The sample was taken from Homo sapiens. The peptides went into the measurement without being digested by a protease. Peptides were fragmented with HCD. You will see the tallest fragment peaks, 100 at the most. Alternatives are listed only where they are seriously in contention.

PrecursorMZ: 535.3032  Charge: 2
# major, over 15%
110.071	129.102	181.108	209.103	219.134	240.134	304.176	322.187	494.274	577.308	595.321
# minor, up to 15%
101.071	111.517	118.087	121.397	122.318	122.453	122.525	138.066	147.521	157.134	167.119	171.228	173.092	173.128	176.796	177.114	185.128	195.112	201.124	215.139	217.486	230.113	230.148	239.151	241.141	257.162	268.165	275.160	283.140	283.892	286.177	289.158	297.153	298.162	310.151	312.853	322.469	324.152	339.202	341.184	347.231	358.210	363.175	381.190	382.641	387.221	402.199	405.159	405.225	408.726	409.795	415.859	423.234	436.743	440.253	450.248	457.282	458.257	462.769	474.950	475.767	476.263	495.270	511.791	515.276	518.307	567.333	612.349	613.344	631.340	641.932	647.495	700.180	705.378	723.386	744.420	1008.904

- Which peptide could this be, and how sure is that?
  HAITATQKTV, very high, 99%

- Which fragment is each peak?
  y(1) (118.09), y(2) (219.13), y(3) (347.23), b(2) (209.10), b(3) (322.19), b(4) (423.23), b(5) (494.27), b(6) (595.32), b(6)^2 (298.16), b(7) (723.39), y(2)-H2O (201.12), y(4)-H2O (457.28), y(4)-NH3 (458.26), b(3)-H2O (304.18), b(4)-H2O (405.23), b(5)-H2O (476.26), b(6)-H2O (577.31), b(6)-H2O^2 (289.16), b(7)-H2O (705.38), a(2) (181.11), internal-AI-CO (157.13), internal-TA (173.09), internal-AI (185.13), internal-IT (215.14), internal-TQ (230.11), internal-KT (230.15), internal-QK (257.16), internal-AIT-H2O (268.17), internal-AIT (286.18), internal-TQK (358.21), internal-ITAT (387.22), internal-TATQ (402.20), Q immonium (101.07), H immonium (110.07)